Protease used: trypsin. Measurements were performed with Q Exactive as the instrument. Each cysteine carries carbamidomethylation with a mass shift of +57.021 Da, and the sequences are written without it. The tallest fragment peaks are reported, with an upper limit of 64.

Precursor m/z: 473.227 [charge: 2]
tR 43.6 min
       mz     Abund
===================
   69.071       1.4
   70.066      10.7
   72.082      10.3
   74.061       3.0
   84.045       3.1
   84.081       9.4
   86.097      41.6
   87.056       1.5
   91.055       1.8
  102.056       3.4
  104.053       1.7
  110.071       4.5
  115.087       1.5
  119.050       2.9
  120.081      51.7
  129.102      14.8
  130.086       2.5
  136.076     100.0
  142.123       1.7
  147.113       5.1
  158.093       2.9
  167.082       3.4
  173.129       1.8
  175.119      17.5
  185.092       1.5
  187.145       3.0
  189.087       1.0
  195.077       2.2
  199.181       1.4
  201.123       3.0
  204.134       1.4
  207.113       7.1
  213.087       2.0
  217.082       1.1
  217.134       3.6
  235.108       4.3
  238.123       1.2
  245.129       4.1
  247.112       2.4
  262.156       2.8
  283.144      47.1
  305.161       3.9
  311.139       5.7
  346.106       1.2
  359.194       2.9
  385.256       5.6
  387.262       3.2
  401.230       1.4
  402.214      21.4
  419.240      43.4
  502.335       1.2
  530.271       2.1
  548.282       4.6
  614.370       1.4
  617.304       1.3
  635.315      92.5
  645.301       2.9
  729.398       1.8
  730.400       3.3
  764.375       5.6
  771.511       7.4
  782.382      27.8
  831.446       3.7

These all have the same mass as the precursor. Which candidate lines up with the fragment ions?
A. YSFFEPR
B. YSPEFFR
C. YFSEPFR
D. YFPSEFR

Answer C: YFSEPFR.

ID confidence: 99%
Ions assigned:
- immonium P, 70.066
- immonium E-H2O, 84.045
- immonium E, 102.056
- immonium F, 120.081
- immonium Y, 136.076
- y1-NH3, 158.093
- y1, 175.119
- int SE-CO, 189.087
- int FS-CO, 207.113
- int SE, 217.082
- int PF-CO, 217.134
- int FS, 235.108
- int PF, 245.129
- a2, 283.144
- y2-NH3, 305.161
- b2, 311.139
- y3-H2O, 401.230
- y3-NH3, 402.214
- y3, 419.240
- y4-H2O, 530.271
- y4, 548.282
- y5-H2O, 617.304
- y5, 635.315
- y6-H2O, 764.375
- y6, 782.382